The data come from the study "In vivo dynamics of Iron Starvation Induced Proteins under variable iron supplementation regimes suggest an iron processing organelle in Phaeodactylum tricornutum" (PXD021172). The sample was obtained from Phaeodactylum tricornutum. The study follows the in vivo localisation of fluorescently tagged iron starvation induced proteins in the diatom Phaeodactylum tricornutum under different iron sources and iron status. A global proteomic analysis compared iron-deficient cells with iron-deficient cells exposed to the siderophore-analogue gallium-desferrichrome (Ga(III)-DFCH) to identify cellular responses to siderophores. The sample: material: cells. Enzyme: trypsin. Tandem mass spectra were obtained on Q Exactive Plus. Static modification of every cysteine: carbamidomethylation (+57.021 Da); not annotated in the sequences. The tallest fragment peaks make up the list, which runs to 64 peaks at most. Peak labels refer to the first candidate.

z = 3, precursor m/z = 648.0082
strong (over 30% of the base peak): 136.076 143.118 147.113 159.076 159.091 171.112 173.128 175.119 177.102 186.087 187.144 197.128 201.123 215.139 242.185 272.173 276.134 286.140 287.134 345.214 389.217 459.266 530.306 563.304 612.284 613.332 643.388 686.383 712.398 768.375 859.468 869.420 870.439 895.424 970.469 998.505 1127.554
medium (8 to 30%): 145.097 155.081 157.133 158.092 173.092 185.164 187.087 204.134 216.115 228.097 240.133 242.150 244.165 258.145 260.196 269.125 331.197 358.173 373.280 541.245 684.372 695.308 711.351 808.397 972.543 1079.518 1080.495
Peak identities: 158.092 [y1-NH3]; 175.119 [y1]; 240.133 [b3-NH3]; 242.150 [AIG internal]; 258.145 [TGV internal]; 286.140 [IGD internal]; 541.245 [y4]; 612.284 [y5]; 613.332 [b7]; 711.351 [y6]; 712.398 [b8]; 768.375 [y7]; 859.468 [b9]; 869.420 [y8]; 870.439 [y17-NH3 2+]; 970.469 [y9]; 972.543 [b10]
Top hit: KGAAIGDVFLTTGVANHDR
Certainty: near certain
Molecular formula: C84H136N26O27
Mass error: -2.1 ppm
Share of listed intensity explained: 32%
Bonds covered: 10 of 18
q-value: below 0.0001
Source protein: Nucleoside phosphorylase domain-containing protein (PTTT1_LOCUS14520, A0A8J9X545)
Residues: 116-134
Protein's organism: Phaeodactylum tricornutum
Order not shown by the fragments: K1-D7, N16-D18